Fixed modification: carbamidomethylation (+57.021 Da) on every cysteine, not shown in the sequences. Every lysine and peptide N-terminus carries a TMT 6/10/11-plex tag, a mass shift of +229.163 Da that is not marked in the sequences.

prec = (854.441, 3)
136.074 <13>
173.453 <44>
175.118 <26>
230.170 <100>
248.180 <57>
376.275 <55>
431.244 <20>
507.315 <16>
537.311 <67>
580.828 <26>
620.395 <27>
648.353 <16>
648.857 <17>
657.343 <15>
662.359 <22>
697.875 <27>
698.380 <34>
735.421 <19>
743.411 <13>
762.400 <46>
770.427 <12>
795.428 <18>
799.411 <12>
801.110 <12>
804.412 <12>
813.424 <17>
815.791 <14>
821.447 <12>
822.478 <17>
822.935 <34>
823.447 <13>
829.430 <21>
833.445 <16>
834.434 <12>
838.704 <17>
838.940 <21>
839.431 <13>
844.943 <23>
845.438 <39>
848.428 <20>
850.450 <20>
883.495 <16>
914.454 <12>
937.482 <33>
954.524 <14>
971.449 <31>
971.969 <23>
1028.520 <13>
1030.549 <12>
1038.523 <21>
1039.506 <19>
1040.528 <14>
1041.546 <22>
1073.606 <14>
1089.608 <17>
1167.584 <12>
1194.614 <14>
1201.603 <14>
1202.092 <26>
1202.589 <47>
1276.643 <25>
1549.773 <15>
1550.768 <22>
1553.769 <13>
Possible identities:
1. KQWGDSYAETSDDLMK [0.99]
Mods: only the fixed ones
Elemental formula: C104[13C]12H180N23[15N]3O36S
Monoisotopic mass: 2560.3088 Da
Matched intensity: 42%
Cleavages seen: 11 of 15
Measured neutral mass: 2560.301 Da
Matched peaks: 136.07 -> imm. Y; 230.17 -> whole tag; 376.28 -> y1; 507.32 -> y2; 537.31 -> b5^2; 580.83 -> b6^2; 620.40 -> y3; 662.36 -> b7^2; 697.88 -> b8^2; 698.38 -> b8^2 iso1; 735.42 -> y4; 762.40 -> b9^2; 804.41 -> b10-NH3^2; 848.43 -> parent-H2O^3; 850.45 -> y5; 937.48 -> y6; 971.45 -> b13^2; 1038.52 -> y7; 1073.61 -> b5; 1167.58 -> y8

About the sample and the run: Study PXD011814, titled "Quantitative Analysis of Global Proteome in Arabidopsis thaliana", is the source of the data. This sample is of Arabidopsis thaliana origin. Recorded for this sample: material: seedling. Protease: trypsin. Fragment spectra were generated by HCD and measured on Q Exactive.